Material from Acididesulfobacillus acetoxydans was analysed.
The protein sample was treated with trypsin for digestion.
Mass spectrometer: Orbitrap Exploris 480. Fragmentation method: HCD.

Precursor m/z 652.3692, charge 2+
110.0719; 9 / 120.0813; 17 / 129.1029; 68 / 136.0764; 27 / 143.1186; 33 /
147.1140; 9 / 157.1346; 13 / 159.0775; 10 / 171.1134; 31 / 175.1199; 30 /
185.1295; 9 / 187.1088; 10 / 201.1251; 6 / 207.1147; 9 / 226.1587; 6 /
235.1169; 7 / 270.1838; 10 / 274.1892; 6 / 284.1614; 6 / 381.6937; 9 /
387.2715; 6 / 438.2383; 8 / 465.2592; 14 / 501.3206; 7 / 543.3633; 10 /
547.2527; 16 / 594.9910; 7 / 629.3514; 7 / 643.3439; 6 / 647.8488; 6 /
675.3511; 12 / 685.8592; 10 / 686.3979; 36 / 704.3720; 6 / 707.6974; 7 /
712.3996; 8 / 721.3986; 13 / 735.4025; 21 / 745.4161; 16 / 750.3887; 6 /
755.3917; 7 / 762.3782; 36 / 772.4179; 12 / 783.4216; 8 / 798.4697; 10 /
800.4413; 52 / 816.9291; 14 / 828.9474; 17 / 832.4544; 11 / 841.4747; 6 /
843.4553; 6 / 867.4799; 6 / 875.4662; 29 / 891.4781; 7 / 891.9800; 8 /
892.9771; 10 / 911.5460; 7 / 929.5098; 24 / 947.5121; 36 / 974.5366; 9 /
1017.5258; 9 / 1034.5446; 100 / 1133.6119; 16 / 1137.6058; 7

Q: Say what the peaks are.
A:
immonium F: 120.08
a2: 143.12
b2: 171.11
y1: 175.12
internal VS: 187.11
b3: 270.18
y2: 274.19
y3: 387.27
y4: 501.32
b7: 675.35
y6: 686.40
y7-NH3: 783.42
y7: 800.44
y8: 947.51
y9-NH3: 1017.53
y9: 1034.54
y10: 1133.61

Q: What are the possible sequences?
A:
#1 GLVSFNGQNLVR | fairly confident, 90%
Likely interfering peptide: TGSIKPHTKFSGEVYVLSKEEGGR (4+, m/z 652.35): b2 159.08, y5 547.25, b7 721.40, y7 762.38, y8 875.47, y9 974.54